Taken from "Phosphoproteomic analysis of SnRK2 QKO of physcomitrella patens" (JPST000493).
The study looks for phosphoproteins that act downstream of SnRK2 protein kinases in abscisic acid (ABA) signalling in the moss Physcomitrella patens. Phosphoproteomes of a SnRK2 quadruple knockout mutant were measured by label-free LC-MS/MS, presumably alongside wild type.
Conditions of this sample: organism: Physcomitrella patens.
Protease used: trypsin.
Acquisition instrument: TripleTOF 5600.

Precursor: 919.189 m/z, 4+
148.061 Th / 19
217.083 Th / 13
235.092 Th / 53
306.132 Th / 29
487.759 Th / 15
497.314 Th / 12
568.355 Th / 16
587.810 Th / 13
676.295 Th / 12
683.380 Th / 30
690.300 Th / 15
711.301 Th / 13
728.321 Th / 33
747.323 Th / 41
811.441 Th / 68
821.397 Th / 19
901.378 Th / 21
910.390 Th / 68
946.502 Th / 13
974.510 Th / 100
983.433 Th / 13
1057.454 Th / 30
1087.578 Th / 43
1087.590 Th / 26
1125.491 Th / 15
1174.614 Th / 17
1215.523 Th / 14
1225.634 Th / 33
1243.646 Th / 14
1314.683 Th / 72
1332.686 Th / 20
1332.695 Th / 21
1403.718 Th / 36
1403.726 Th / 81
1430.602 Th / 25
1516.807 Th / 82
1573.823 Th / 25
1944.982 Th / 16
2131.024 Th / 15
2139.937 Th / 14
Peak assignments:
y1+: 148.061
y2-H2O+: 217.083
y2+: 235.092
y3+: 306.132
b8++: 487.759
b4+: 497.314
b5+: 568.355
b10++: 587.810
b6+: 683.380
y8+: 690.300
y9+: 747.323
b7+: 811.441
y10+: 910.390
a8+: 946.502
b8+: 974.510
y11+: 1057.454
b9+: 1087.590
b10+: 1174.614
y13+: 1215.523
b11-H2O+: 1243.646
b12-H2O+: 1314.683
b12+: 1332.695
b13+: 1403.726
y15+: 1430.602
b14+: 1516.807
b15+: 1573.823
b19+: 1944.982
b21+: 2131.024
y23-H2O+: 2139.937
Ranking:
* RVQLADQYLSSAALGDANADAISQGTFYGGGQAAASE, firm, 99%
Calculated mass: 3672.7292 Da | Matched intensity: 79% | Bond coverage: 22 of 36